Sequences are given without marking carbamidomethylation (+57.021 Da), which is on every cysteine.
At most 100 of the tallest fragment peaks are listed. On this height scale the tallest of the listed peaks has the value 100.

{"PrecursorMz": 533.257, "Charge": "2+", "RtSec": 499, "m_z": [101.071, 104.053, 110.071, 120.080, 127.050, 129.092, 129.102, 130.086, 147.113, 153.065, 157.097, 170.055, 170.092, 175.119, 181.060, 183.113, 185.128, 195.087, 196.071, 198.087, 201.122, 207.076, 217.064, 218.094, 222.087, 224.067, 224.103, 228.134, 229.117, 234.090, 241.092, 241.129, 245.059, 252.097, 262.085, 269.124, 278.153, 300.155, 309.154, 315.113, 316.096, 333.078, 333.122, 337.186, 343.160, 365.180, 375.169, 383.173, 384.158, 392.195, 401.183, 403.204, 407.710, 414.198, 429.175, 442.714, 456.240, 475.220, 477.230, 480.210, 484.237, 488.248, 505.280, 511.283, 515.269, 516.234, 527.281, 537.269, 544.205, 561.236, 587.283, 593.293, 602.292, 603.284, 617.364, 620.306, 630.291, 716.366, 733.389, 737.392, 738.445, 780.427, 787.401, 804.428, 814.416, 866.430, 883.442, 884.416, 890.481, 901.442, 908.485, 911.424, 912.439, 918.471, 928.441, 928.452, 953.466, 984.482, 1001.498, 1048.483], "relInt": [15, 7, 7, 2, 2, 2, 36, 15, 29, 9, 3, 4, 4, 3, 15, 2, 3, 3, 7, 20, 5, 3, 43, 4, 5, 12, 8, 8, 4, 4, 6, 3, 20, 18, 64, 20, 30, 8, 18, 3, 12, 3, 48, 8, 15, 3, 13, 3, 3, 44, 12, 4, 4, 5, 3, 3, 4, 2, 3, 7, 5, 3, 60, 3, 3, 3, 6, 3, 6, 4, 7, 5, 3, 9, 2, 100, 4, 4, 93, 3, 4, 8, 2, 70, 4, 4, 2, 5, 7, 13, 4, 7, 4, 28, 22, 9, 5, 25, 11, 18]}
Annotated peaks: 147.113 y1; 278.153 y2; 392.195 y3; 505.280 y4; 620.306 y5; 733.389 y6; 804.428 y7; 918.471 y8; 262.085 b2; 333.122 b3; 561.236 b5; 129.102 y1-H2O; 130.086 y1-NH3; 375.169 y3-NH3; 488.248 y4-NH3; 602.292 y5-H2O; 603.284 y5-NH3; 716.366 y6-NH3; 787.401 y7-NH3; 901.442 y8-NH3; 198.087 b2-CH4SO; 245.059 b2-NH3; 269.124 b3-CH4SO; 315.113 b3-H2O; 316.096 b3-NH3; 429.175 b4-NH3; 544.205 b5-NH3; 234.090 a2; 185.128 internal AL; 201.122 internal LD-CO; 228.134 internal LN; 229.117 internal LD; 300.155 internal ALD; 343.160 internal DLN; 414.198 internal NALD; 104.053 Imm-M
Peptide matches: {"M[+15.9949]NALDLNMK": "high, 99%"}
PTMs: oxidation on M1; Molecular formula: C43H76N12O15S2; Monoisotopic mass: 1064.4995 Da; Intensity explained: 65%; Bonds covered: 8 of 8; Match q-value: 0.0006; Order not shown by the fragments: none

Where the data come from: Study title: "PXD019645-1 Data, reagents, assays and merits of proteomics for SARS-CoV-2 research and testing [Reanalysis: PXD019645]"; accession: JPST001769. Proteins were cut into peptides with trypsin. Run on Orbitrap Fusion Lumos.